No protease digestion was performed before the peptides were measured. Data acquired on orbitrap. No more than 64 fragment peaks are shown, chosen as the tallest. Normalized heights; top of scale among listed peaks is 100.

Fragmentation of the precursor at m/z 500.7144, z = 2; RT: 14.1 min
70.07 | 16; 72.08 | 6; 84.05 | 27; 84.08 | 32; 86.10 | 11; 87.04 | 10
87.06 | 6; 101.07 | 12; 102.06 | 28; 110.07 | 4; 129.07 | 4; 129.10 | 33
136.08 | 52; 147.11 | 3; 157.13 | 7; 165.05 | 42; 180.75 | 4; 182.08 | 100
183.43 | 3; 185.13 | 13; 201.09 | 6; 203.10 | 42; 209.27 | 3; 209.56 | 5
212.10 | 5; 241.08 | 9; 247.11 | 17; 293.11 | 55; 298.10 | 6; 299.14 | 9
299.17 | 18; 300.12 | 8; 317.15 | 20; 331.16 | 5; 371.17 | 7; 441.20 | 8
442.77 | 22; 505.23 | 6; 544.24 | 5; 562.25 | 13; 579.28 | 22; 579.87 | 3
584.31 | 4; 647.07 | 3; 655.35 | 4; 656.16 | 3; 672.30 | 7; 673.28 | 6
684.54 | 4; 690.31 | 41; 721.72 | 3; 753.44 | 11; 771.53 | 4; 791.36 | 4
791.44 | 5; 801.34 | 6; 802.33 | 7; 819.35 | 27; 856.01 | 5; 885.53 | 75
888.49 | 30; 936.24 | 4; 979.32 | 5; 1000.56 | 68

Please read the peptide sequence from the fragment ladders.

Precursor (2+) at m/z 500.7144: neutral mass 999.414 Da.

b series (read from the N-terminus; start 1.007, a proton):
b ion 331.16: +330.15 = an unresolved gap
b ion 505.23: +174.07 = possibly S + S
b ion 562.25: +57.02 = G
b ion 690.31: +128.06 = Q
b ion 819.35: +129.04 = E
Mass difference, last b ion to MH+ minus H2O: 163.06 = Y

What the steps support is [gap 330.15][gap 174.07]GQEY; they leave the rest open.

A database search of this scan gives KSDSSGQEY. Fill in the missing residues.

330.15: KSD, 330.154 by calculation
174.07: SS, 174.064 by calculation
The whole peptide comes to 999.415 Da, against 999.414 measured.

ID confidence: very high, 99%
Ion assignments:
- imm E-H2O, 84.05
- imm K-NH3, 84.08
- imm Q, 101.07
- imm E, 102.06
- imm Y, 136.08
- y1, 182.08
- b4-NH3++, 201.09
- y2-H2O, 293.11
- b3, 331.16
- b5, 505.23
- b6-H2O, 544.24
- b6, 562.25
- b7-H2O, 672.30
- b7-NH3, 673.28
- b7, 690.31
- b8-H2O, 801.34
- b8-NH3, 802.33
- b8, 819.35